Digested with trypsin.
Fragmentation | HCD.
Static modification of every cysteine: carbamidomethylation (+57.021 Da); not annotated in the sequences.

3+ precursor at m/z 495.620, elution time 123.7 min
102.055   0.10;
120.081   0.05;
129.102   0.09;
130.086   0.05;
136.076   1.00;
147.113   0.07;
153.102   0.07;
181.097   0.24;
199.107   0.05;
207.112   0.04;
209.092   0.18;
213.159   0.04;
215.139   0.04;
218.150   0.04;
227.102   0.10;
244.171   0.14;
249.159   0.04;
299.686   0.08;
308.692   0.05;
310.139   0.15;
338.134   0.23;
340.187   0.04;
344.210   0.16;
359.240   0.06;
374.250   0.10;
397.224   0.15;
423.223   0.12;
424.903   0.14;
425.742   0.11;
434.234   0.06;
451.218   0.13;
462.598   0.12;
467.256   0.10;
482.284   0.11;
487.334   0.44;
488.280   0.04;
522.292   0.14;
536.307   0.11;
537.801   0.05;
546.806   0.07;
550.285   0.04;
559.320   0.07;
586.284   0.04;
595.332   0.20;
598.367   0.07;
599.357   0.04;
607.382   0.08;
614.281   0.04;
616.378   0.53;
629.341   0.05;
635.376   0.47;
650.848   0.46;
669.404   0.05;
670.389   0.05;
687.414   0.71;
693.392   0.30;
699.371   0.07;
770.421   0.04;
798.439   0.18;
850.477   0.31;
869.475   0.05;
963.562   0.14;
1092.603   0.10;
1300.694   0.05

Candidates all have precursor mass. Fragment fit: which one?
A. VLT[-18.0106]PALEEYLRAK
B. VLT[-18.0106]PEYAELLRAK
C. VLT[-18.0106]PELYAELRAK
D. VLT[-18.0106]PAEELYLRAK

C fits best.

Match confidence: good
Identified fragments: [(147.11, "y1"), (218.15, "y2"), (374.25, "y3"), (487.33, "y4"), (244.17, "y4++"), (616.38, "y5"), (308.69, "y5++"), (687.41, "y6"), (344.21, "y6++"), (850.48, "y7"), (425.74, "y7++"), (963.56, "y8"), (482.28, "y8++"), (1092.60, "y9"), (546.81, "y9++"), (595.33, "y10++"), (397.22, "y10+++"), (424.90, "y11+++"), (693.39, "y12++"), (462.60, "y12+++"), (213.16, "b2"), (522.29, "b5"), (635.38, "b6"), (798.44, "b7"), (869.48, "b8"), (129.10, "y1-H2O"), (130.09, "y1-NH3"), (598.37, "y5-H2O"), (299.69, "y5-H2O++"), (669.40, "y6-H2O"), (670.39, "y6-NH3"), (537.80, "y9-H2O++"), (607.38, "a6"), (153.10, "int(T[-18.0106]P-CO)"), (181.10, "int(T[-18.0106]P)"), (199.11, "int(PE-CO)"), (209.09, "int(PE-H2O)"), (227.10, "int(PE)"), (310.14, "int(T[-18.0106]PE)"), (340.19, "int(PEL)"), (423.22, "int(LT[-18.0106]PE)"), (102.06, "Imm-E"), (136.08, "Imm-Y")]